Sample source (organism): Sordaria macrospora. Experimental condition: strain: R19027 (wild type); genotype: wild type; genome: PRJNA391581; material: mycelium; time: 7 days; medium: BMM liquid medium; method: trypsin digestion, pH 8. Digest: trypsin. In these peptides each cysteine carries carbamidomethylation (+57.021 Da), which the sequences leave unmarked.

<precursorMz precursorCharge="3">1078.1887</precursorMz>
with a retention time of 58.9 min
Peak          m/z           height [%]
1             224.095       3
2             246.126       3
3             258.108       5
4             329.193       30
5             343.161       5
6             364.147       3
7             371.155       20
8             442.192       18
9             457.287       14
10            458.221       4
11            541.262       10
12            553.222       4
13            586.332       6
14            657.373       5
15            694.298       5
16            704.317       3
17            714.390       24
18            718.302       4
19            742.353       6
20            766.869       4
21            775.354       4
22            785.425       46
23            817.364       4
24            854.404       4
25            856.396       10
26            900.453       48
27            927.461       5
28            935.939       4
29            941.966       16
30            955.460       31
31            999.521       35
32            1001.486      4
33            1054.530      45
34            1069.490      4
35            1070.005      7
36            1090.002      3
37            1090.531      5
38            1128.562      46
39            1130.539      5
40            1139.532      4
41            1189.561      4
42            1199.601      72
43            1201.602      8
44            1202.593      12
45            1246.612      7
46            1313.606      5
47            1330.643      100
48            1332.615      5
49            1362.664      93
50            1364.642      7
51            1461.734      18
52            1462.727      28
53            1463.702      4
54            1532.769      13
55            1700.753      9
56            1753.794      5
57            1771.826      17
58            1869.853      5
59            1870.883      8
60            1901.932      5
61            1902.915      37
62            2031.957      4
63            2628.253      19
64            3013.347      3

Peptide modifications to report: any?
No, there is none to report.

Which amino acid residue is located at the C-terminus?
R, that is, arginine.

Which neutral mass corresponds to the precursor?
Taking the proton mass 1.00728 off the m/z and then multiplying by 3 gives 3231.544 Da.

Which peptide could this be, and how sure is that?
TVEQFHNVVFEPSGEAVYAEVDAGAEKPGR
Confidence: 99%

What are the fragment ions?
  258.11 internal-EQ
  329.19 y3+
  343.16 internal-VDAG
  364.15 internal-YAE
  371.16 internal-EPSG
  442.19 internal-PSGEA
  457.29 y4+
  458.22 b4+
  541.26 internal-PSGEAV
  586.33 y5+
  657.37 y6+
  714.39 y7+
  742.35 b6+
  785.43 y8+
  856.40 b7+
  900.45 y9+
  927.46 a8+
  955.46 b8+
  999.52 y10+
  1054.53 b9+
  1128.56 y11+
  1130.54 y22-H2O++
  1199.60 y12+
  1201.60 b10+
  1313.61 b11-NH3+
  1330.64 b11+
  1362.66 y13+
  1461.73 y14+
  1462.73 y14+ iso1
  1532.77 y15+
  1771.83 b16+
  1870.88 b17+
  1902.92 y19+
  2031.96 y20+
  2628.25 y25+